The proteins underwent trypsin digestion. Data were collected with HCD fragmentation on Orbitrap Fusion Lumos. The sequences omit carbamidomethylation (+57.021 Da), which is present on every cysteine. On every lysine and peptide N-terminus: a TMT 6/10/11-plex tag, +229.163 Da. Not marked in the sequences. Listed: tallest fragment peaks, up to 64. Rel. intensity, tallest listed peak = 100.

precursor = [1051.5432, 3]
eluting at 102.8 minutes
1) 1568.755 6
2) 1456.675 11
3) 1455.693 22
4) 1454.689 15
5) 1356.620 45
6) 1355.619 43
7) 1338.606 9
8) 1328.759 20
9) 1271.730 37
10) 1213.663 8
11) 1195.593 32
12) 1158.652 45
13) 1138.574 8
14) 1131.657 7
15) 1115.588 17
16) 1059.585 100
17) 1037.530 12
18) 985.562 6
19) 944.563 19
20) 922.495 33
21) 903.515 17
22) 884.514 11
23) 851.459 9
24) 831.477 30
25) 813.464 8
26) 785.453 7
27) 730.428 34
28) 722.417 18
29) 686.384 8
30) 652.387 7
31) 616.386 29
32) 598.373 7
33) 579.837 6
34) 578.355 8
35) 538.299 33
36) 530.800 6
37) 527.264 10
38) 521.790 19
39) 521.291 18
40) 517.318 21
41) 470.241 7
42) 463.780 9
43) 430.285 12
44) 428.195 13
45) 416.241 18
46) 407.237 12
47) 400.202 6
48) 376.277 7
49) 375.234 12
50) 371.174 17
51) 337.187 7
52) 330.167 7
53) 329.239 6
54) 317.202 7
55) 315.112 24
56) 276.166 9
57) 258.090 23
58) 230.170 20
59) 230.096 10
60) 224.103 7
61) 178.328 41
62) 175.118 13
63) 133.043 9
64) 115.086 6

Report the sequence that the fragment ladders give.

A neutral mass of 3151.608 Da follows from the precursor at m/z 1051.5432 with charge 3+.

y ladder as read from the C-terminus, with water plus a proton (19.018) as the base:
y1 175.118: +156.100 = R
y2 276.166: +101.048 = T
y3 375.234: +99.068 = V
y4 538.299: +163.065 = Y
y6 722.417: +184.118 = a gap that fits A + L/I (order open)
y7 851.459: +129.042 = E
y8 922.495: +71.036 = A
y9 1037.530: +115.035 = D
y10 1138.574: +101.044 = T
y11 1195.593: +57.019 = G
y12 1355.619: +160.026 = C(+57.02)
y13 1454.689: +99.070 = V
Beyond the last y ion, up to the whole peptide (MH+): 1697.93 = unidentified residues

The b ladder begins at 1.007 (a proton) and is read from the N-terminus:
b1 317.202: +316.195 = S with the terminal +229.16
b2 430.285: +113.083 = L/I
b3 517.318: +87.033 = S
b4 616.386: +99.068 = V
b5 730.428: +114.042 = N
b6 831.477: +101.049 = T
b7 944.563: +113.086 = L/I
b8 1059.585: +115.022 = D
b9 1158.652: +99.067 = V
b10 1271.730: +113.078 = L/I
b11 1328.759: +57.029 = G

From b 1328.759, y 1454.689 and the neutral mass: 370.17 = unidentified residues

These steps get as far as SLSVNTLDVLG<370.17>VCGTDAE<184.118>YVTR, leaving the gaps open. Mass does not tell L from I, so L stands for either.

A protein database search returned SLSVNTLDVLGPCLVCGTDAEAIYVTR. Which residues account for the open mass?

The gap of 370.17 is PC(cam)L, calculated 370.167.
The gap of 184.118 is AI, calculated 184.121.
The peptide's calculated mass is 3151.610 Da.

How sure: 0.99
Peak assignments:
b8+ 1059.585
y12+ M+1 1356.620
b9+ 1158.652
y12+ 1355.619
b10+ 1271.730
b5+ 730.428
y8+ 922.495
y4+ 538.299
y11+ 1195.593
b6+ 831.477
b4+ 616.386
internal GPC 315.112
internal PC 258.090
y13+ M+1 1455.693
b3+ 517.318
b11+ 1328.759
cleaved tag 230.170
b7+ 944.563
y6+ 722.417
internal PCL 371.174
y13+ 1454.689
y1+ 175.118
internal LGPC 428.195
b2+ 430.285
y3+ 375.234
y9+ 1037.530
internal PC-CO 230.096
y2+ 276.166
y12-NH3+ 1338.606
y7+ 851.459
imm. C(cam) 133.043
y10+ 1138.574
b6-H2O+ 813.464
internal TLD 330.167
b4-H2O+ 598.373
internal PCLV 470.241
b1+ 317.202
Looks chimeric with: VWGNVVTVEWADPVEEPDPEVMAK [z=3] - y1+ 376.277, y3+ 578.355, b4+ 686.384, b5+ 785.453, b6+ 884.514, y6+ 903.515, b7+ 985.562, y8+ 1115.588